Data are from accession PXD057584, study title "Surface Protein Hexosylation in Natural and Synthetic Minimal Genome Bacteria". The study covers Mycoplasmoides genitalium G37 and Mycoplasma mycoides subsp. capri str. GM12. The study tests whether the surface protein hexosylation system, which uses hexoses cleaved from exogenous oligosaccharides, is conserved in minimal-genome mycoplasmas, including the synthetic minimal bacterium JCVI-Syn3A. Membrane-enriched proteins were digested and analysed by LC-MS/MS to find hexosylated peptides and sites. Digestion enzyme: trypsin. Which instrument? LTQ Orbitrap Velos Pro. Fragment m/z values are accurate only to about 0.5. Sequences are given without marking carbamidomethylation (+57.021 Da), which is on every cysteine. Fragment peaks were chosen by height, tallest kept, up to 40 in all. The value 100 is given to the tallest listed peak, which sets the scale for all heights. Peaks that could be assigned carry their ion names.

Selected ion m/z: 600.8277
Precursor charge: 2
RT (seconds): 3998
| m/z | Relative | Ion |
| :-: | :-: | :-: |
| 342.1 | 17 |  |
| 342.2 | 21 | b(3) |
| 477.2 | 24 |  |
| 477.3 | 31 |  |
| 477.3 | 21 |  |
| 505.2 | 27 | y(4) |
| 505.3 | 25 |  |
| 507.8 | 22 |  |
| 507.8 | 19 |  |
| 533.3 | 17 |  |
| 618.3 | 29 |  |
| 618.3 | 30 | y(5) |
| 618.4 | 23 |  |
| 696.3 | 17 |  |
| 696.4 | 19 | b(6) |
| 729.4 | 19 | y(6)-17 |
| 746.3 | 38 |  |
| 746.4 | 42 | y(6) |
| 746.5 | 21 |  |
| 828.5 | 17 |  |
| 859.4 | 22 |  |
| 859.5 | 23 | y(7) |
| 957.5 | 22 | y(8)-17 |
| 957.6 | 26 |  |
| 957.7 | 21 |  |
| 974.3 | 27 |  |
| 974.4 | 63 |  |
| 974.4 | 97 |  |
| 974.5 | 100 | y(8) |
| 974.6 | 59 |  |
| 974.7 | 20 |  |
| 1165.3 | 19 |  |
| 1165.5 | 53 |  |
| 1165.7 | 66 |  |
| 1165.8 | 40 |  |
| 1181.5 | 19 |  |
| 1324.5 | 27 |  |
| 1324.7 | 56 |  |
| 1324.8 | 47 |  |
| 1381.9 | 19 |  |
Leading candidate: LLN(deam)LQIDQDK
Estimated confidence: 99%
Modified residues: deamidation on N3
Elemental formula: C52H89N13O19
Mass error: +0.9 ppm
Matched intensity: 23%
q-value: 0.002
Residues the ladder does not order: D7-K10